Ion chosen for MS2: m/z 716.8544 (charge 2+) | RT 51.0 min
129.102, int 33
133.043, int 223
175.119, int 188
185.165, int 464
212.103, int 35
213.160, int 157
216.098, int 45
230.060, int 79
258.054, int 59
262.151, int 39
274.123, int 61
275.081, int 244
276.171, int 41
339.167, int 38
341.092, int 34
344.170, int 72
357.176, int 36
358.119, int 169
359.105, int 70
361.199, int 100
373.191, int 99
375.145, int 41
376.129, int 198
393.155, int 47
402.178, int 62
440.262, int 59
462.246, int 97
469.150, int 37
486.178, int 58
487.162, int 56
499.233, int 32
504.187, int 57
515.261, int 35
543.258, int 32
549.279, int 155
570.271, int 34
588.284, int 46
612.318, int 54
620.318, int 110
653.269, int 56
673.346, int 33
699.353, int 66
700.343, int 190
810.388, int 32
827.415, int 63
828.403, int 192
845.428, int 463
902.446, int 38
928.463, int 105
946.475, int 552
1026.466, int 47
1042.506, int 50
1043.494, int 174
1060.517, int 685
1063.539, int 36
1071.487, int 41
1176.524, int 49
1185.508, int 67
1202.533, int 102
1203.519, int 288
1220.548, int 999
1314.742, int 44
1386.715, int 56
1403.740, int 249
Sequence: VIC[+57.0215]NTQPASTWR
Confidence: confident
Modifications: carbamidomethylation on C3 | Calculated monoisotopic mass: 1431.6929 Da | Error: +1.0 ppm | Matched intensity: 80% | Cleavages seen: 9 of 11
Marked peaks: 133.043 (imm. C(cam)); 175.119 (y(1)); 185.165 (a(2)); 213.160 (b(2)); 216.098 (int(NT)); 274.123 (int(IC[+57.0215])); 275.081 (int(C[+57.0215]N)); 344.170 (y(2)-NH3); 357.176 (int(PAST)); 358.119 (int(C[+57.0215]NT-H2O)); 361.199 (y(2)); 373.191 (b(3)); 376.129 (int(C[+57.0215]NT)); 462.246 (y(3)); 504.187 (int(C[+57.0215]NTQ)); 543.258 (int(PASTW)); 549.279 (y(4)); 570.271 (b(5)-H2O); 588.284 (b(5)); 620.318 (y(5)); 699.353 (y(6)-H2O); 700.343 (y(6)-NH3); 827.415 (y(7)-H2O); 828.403 (y(7)-NH3); 845.428 (y(7)); 928.463 (y(8)-H2O); 946.475 (y(8)); 1042.506 (y(9)-H2O); 1043.494 (y(9)-NH3); 1060.517 (y(9)); 1202.533 (y(10)-H2O); 1203.519 (y(10)-NH3); 1220.548 (y(10))

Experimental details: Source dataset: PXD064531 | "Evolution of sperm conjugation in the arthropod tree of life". Experimental condition: organism: Cuerna striata; material: spermatostyles (pooled from several males); extract: SDS-PAGE gel slice, in-gel tryptic digest; fraction: gel slice 2. enzyme=trypsin. What were the spectra measured on? Orbitrap Fusion Lumos.